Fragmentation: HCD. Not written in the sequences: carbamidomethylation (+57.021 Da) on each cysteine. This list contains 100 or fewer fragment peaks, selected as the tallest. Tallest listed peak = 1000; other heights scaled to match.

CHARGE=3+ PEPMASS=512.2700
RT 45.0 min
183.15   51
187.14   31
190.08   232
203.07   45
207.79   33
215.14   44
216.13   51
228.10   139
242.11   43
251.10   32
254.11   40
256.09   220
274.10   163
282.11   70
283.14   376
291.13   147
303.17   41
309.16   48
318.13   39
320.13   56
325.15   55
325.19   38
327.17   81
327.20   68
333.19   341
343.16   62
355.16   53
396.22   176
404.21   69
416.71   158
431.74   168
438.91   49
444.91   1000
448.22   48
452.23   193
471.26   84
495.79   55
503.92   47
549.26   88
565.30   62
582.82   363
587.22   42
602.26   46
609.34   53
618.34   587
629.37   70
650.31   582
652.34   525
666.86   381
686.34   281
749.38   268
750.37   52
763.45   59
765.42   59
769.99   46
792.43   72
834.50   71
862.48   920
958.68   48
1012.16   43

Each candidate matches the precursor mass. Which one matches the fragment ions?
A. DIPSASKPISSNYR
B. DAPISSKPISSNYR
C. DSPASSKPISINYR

DSPASSKPISINYR, labeled C.

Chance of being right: 99%
Identified fragments:
- 452.23: y3 +NYR
- 565.30: y4 +I
- 652.34: y5 +S
- 765.42: y6 +I
- 862.48: y7 +P
- 431.74: y7^2
- 495.79: y8^2 +K
- 582.82: y10^2 +SS
- 618.34: y11^2 +A
- 666.86: y12^2 +P
- 444.91: y12^3
- 203.07: b2 +DS
- 609.34: y11-18^2
- 282.11: b3-18
- 303.17: int SSK
- 343.16: int SPAS
- 471.26: int PASSK